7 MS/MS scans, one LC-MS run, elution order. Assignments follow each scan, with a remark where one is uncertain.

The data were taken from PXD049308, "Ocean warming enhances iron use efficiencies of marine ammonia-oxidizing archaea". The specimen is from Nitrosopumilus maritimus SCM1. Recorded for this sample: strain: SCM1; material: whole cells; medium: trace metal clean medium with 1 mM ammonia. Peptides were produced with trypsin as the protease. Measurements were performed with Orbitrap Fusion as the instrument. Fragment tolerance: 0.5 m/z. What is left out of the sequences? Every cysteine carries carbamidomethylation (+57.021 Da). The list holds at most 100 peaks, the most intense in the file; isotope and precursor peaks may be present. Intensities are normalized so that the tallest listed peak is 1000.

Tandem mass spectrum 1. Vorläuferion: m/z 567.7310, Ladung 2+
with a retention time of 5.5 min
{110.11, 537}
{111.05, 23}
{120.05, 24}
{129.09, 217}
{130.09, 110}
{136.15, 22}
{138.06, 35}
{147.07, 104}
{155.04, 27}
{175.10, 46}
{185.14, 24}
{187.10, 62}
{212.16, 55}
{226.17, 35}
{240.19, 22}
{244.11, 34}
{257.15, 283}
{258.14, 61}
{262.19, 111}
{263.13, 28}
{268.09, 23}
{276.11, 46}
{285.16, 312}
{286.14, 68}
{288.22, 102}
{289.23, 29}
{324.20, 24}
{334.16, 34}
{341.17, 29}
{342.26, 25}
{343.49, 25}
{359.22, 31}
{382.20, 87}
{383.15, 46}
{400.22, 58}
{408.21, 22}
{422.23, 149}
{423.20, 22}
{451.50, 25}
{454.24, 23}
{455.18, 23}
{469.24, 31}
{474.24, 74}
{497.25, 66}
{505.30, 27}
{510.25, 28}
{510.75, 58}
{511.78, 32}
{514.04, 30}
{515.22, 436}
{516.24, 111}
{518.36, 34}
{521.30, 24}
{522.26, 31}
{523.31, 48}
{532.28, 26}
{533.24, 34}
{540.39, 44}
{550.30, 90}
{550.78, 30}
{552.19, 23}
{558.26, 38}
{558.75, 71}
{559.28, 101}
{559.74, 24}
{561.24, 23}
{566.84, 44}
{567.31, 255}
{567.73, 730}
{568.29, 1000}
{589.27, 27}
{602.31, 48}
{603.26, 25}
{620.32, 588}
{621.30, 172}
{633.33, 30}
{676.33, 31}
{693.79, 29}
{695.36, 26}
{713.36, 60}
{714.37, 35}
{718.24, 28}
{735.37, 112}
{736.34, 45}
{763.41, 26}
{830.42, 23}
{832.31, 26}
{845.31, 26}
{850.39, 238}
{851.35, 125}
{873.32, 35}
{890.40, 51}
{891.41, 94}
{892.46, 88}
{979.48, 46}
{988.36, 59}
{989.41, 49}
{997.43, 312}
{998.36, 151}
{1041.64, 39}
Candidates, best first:
* HFDDPTCDK (99%)
Marked peaks:
F immonium: 120.05
y1-18: 129.09
y1: 147.07
a2: 257.15
y2: 262.19
b2: 285.16
b3-18: 382.20
b3: 400.22
y3: 422.23
y3+i: 423.20
b4-18: 497.25
y4-18: 505.30
b4: 515.22
b4+i: 516.24
y4: 523.31
precursor-18^2: 558.75
y5-18: 602.31
y5: 620.32
y5+i: 621.30
b6-18: 695.36
b6: 713.36
b6+i: 714.37
y6: 735.37
y6+i: 736.34
y7-18: 832.31
y7: 850.39
y7+i: 851.35
b7: 873.32
y8-18: 979.48
b8: 988.36
y8: 997.43
y8+i: 998.36

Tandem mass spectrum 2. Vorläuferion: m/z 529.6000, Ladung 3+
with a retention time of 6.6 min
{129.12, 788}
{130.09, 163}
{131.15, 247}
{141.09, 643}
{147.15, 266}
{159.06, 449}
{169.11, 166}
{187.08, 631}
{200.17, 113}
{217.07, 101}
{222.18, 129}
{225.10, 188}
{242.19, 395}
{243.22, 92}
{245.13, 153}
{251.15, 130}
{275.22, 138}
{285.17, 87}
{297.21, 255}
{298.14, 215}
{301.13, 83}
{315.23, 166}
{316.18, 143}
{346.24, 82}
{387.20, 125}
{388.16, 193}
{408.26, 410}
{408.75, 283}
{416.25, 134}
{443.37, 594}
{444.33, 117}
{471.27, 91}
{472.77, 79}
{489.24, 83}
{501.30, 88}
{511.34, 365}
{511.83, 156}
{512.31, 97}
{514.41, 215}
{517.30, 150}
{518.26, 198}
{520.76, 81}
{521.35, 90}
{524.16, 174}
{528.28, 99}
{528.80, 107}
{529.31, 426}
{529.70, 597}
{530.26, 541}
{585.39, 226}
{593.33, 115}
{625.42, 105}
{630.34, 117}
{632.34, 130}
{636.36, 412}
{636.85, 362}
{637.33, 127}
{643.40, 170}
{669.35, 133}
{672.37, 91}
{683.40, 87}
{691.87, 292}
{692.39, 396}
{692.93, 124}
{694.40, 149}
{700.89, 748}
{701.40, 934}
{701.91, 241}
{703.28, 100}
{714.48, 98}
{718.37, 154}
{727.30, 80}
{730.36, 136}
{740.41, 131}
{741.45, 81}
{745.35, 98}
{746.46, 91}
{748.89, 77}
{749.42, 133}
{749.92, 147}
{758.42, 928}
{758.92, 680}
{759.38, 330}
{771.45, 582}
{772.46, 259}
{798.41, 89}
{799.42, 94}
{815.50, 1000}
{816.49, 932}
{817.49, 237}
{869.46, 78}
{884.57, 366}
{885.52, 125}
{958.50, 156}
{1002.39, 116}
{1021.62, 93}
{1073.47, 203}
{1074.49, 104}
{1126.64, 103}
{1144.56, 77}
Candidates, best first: no peptide assigned

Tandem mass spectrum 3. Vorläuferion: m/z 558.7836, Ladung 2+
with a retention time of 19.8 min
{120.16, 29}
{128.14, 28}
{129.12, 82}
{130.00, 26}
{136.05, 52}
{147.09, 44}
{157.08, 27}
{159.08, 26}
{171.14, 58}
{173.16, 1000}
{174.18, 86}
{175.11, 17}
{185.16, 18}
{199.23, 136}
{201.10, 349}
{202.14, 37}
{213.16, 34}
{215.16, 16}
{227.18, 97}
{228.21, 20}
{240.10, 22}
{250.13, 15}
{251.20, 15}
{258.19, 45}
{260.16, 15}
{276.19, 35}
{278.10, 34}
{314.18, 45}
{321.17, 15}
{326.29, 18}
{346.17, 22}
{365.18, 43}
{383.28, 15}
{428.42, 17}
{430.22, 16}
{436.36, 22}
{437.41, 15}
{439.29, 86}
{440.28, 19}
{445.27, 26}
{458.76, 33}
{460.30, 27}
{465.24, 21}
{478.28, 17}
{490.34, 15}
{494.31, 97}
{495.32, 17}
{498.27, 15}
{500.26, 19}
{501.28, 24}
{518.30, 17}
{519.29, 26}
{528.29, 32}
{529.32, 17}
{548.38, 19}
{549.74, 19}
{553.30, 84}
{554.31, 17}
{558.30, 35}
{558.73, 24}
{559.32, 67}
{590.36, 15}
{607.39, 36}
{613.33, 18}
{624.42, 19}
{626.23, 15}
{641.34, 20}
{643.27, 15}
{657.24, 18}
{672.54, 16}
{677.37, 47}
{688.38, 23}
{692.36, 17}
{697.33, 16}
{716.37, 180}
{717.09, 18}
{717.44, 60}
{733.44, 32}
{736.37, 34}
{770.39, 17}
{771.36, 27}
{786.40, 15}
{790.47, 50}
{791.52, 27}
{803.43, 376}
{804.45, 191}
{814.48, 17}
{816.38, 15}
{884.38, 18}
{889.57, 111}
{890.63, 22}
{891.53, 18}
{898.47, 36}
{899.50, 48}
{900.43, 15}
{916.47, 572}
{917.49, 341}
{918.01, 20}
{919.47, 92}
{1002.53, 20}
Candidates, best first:
* SILSYNYEK (99%)
Marked peaks:
y1-18: 129.12
Y immonium: 136.05
y1: 147.09
a2: 173.16
b2: 201.10
y2-18: 258.19
y2: 276.19
b3: 314.18
y3: 439.29
y3+i: 440.28
y7^2: 458.76
y4: 553.30
y4+i: 554.31
y5: 716.37
y6: 803.43
y6+i: 804.45
y7-18: 898.47
y7-17: 899.50
y7-17+i: 900.43
y7: 916.47
y7+i: 917.49

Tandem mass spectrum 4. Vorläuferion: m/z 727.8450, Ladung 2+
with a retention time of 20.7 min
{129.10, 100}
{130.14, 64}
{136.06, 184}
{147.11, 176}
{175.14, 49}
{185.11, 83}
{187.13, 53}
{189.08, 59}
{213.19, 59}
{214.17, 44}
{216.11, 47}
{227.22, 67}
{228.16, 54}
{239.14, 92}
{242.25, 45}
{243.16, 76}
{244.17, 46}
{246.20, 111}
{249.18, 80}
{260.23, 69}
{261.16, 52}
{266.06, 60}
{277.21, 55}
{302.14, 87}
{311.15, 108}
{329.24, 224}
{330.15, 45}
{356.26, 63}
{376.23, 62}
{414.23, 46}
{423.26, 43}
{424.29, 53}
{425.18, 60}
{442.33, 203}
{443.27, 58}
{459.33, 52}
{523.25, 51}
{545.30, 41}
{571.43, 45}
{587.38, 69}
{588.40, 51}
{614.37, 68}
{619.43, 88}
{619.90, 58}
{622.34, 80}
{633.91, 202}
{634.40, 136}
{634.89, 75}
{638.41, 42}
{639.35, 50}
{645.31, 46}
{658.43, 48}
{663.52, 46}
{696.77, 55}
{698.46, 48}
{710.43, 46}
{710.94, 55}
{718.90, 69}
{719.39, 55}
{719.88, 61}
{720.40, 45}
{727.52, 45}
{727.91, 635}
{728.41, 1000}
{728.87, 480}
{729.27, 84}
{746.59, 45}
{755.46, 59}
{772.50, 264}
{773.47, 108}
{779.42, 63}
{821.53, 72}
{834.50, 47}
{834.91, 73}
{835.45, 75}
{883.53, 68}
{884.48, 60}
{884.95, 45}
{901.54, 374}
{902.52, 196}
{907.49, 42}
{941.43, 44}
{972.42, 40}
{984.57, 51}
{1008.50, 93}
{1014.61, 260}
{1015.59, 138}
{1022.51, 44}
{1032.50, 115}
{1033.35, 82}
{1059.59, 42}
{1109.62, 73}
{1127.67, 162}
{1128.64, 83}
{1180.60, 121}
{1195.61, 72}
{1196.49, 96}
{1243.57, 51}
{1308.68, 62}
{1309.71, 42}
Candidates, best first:
* ERFPDEEEYLK (98%)
Marked peaks:
y1-18: 129.10
Y immonium: 136.06
y1: 147.11
y2-18: 242.25
y2-17: 243.16
y2: 260.23
y3: 423.26
b5: 645.31
precursor-18^2: 718.90
y8: 1022.51
b8: 1032.50
b8+i: 1033.35
b9: 1195.61

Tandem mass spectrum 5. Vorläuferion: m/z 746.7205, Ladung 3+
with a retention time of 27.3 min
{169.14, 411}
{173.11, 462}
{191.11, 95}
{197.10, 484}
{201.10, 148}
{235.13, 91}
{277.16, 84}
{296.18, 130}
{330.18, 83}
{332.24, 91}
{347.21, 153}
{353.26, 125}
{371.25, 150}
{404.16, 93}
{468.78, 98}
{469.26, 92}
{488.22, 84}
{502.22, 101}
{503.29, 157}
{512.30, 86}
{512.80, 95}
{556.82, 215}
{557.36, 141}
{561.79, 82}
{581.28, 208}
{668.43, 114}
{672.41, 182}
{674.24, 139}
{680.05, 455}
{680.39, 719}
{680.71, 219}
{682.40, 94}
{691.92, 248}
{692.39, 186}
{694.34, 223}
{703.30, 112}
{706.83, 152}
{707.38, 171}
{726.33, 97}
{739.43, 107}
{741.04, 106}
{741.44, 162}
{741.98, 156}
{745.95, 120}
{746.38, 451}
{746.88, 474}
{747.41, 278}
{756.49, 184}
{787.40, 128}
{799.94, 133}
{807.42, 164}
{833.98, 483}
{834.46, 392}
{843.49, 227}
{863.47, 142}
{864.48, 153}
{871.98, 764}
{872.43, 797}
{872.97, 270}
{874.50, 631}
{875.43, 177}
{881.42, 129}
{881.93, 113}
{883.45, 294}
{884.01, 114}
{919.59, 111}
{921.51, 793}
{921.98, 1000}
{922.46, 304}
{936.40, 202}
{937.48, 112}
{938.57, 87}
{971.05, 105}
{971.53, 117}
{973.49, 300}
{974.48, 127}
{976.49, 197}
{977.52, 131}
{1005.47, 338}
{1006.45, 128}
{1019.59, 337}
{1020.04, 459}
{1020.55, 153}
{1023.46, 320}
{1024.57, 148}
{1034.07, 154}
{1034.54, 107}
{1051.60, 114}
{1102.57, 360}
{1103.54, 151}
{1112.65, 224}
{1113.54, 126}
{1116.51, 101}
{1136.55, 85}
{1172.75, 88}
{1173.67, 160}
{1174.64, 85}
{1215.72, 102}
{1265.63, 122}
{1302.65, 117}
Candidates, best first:
* TVPVVGGFVGADQHGHVTTFGR (90%)
Marked peaks:
a2: 173.11
b2: 201.10
y5: 581.28
y6: 680.39
y13^2: 691.92
b8-18: 739.43
y14^2: 741.44
y16^2: 843.49
y17^2: 871.98
y8: 874.50
y8+i: 875.43
y18^2: 921.51
y19^2: 971.05
y20^2: 1019.59

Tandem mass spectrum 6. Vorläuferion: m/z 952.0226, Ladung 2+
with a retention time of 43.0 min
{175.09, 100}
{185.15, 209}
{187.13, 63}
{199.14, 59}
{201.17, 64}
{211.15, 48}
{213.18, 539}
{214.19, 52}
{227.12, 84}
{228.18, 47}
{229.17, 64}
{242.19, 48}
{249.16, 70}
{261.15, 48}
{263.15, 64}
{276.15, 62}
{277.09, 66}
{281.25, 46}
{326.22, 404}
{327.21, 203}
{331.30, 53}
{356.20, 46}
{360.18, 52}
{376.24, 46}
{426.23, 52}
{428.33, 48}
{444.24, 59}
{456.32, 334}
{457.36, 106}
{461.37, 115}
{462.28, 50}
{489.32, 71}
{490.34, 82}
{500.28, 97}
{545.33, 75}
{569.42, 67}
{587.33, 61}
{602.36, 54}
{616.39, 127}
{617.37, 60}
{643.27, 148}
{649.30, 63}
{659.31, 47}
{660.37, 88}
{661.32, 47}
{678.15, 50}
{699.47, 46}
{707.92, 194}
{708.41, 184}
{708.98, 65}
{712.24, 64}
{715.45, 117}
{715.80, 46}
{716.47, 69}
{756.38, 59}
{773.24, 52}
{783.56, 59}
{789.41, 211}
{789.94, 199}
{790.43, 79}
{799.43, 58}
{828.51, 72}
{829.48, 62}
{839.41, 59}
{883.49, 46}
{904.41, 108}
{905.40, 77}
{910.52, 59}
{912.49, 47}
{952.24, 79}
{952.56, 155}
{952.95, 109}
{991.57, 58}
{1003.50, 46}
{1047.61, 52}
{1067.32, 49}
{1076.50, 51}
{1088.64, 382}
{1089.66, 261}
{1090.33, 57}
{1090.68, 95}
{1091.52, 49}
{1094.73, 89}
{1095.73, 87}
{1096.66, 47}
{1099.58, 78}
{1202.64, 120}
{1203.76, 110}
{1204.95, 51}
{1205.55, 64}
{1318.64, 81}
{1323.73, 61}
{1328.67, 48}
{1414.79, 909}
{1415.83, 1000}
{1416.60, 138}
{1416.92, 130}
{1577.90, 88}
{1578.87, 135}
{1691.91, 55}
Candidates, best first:
* VILYPDNPYLVAEQLR (99%)
Marked peaks:
y1: 175.09
a2: 185.15
b2: 213.18
b3: 326.22
a4: 461.37
b4: 489.32
y4: 545.33
y5: 616.39
y5+i: 617.37
y12^2: 707.92
y6: 715.45
y13^2: 789.41
y7: 828.51
b8: 912.49
y8: 991.57
a9: 1047.61
y9: 1088.64
y9+i: 1089.66
y10: 1202.64
y10+i: 1203.76
y12: 1414.79
y12+i: 1415.83
y13: 1577.90

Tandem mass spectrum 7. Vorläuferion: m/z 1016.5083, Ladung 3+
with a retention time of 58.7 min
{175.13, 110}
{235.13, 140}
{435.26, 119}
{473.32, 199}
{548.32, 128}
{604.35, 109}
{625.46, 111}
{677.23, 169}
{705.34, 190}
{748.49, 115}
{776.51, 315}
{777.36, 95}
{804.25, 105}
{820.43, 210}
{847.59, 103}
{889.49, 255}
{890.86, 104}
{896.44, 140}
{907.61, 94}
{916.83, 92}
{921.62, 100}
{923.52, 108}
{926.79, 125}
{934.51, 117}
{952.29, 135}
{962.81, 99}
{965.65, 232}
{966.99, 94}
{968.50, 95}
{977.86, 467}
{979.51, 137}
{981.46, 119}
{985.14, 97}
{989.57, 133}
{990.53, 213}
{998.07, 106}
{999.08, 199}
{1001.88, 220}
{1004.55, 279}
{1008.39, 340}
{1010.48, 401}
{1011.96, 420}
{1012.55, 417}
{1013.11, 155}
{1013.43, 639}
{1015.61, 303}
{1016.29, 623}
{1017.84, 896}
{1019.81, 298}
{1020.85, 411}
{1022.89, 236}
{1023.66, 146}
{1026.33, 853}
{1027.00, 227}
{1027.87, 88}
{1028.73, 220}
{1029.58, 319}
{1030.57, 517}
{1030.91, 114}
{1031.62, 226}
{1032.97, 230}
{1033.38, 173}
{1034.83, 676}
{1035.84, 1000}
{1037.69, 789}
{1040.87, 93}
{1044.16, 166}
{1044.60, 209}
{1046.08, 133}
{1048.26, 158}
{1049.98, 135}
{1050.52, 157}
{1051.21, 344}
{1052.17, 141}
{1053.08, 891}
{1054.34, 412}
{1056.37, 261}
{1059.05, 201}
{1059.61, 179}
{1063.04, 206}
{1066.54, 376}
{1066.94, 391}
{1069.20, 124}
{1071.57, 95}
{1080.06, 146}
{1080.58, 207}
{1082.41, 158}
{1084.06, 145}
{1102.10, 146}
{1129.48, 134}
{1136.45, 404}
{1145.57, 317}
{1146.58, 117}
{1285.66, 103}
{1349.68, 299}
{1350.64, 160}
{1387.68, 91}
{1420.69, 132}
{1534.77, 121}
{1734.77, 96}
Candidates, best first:
* YAEALEVIPLTIAENAGM[Oxidation]DPIDTMANLR (99%)
Marked peaks:
y1: 175.13
b2: 235.13
b4: 435.26
y4: 473.32
b5: 548.32
y5: 604.35
b6: 677.23
y6: 705.34
b14-18^2 or a7: 748.49
b7: 776.51
b7+i: 777.36
y7: 820.43
b8: 889.49
b18^2: 952.29
b9-18: 968.50
precursor-18^3: 1010.48
y9: 1030.57
y20^2: 1080.06
y21^2: 1136.45
y10: 1145.57
y10+i: 1146.58
y12: 1349.68
y12+i: 1350.64
y13: 1420.69
y14: 1534.77
y16: 1734.77